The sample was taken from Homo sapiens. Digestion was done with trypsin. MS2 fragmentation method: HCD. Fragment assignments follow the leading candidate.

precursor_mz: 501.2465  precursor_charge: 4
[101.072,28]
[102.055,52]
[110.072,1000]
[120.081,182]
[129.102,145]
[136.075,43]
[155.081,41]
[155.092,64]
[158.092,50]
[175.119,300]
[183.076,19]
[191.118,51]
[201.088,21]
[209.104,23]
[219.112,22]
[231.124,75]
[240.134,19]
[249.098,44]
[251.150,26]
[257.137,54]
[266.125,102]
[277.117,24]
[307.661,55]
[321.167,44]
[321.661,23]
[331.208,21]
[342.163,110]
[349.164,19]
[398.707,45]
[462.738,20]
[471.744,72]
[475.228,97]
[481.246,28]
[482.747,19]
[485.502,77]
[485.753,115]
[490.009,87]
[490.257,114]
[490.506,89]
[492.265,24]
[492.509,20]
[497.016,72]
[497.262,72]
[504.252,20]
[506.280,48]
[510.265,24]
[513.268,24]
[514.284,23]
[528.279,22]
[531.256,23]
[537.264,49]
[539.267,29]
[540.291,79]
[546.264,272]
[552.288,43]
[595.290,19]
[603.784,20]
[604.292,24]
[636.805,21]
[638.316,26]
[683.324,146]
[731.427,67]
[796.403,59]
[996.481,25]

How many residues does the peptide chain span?
Its length is 17 residues.

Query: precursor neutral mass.
2000.957 Da; that is (m/z − 1.00728) times 4.

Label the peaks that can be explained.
{"175.119": "y1 +R", "475.228": "y4 +NAD", "546.264": "y5 +A", "683.324": "y6 +H", "342.163": "y6 2+", "796.403": "y7 +L", "398.707": "y7 2+", "996.481": "y9 +AE", "636.805": "y11 2+ +FE", "266.125": "b2 +HQ", "539.267": "b9 2+", "603.784": "b10 2+ +E", "158.092": "y1-NH3", "249.098": "b2-NH3", "513.268": "b4-H2O", "257.137": "b4-H2O 2+", "321.167": "b5-H2O 2+", "321.661": "b5-NH3 2+", "183.076": "int. EA-H2O", "191.118": "int. AF-CO", "201.088": "int. EA", "209.104": "int. HA", "219.112": "int. AF", "251.150": "int. LH", "277.117": "int. FE", "101.072": "imm Q", "102.055": "imm E", "110.072": "imm H", "120.081": "imm F"}

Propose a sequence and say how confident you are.
HQKHQAFEAELHANADR
ID confidence: confident

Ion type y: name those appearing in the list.
y1, y4, y5, y6, y7, y9 and y11.

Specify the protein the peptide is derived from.
Spectrin alpha chain, non-erythrocytic 1 (SPTAN1, Q13813), residues 1589 to 1605.

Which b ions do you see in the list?
b2, b9 and b10.